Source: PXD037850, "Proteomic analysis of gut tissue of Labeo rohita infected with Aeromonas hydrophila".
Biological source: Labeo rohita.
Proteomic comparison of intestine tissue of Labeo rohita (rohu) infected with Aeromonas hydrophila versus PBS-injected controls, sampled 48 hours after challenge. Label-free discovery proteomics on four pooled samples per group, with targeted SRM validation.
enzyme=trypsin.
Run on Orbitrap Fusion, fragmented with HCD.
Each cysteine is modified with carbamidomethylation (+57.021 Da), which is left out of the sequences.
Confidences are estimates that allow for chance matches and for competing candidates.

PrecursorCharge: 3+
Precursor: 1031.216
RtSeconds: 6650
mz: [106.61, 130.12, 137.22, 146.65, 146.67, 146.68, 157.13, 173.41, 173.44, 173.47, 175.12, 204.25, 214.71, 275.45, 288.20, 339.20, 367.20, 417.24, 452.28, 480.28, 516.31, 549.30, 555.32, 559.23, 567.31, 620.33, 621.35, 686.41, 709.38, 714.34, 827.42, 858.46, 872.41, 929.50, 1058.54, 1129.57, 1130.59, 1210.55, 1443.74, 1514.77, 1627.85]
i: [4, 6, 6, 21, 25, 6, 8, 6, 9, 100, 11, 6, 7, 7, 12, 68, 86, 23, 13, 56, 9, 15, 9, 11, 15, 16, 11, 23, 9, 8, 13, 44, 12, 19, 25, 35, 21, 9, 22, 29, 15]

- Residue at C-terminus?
  Arginine, i.e. R.

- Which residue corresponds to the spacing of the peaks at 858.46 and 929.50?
  Between the peaks lies a gap of 71.04, matching alanine (A), for which the residue mass is 71.04.

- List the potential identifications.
  [Gln->pyro-Glu]-QAAIISAAGDSQAALLIANSLAEAGDGLVELR
Confidence: 99%

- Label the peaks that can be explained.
  y1	175.12
y2	288.20
a4	339.20
b4	367.20
y3	417.24
a5	452.28
b5	480.28
y4	516.31
b6-H2O	549.30
b6	567.31
b7-H2O	620.33
y6	686.41
b8	709.38
y8	858.46
y9	929.50
y10	1058.54
y11	1129.57
y14	1443.74
y15	1514.77
y16	1627.85

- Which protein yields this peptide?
  Prohibitin (ROHU_029254, A0A498LX35), residues 207 to 238 (other genes whose proteins hold it: 1).

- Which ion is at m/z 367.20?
  Peak m/z 367.20 -> b4: the first 4 residues (QAAI), charge 1+.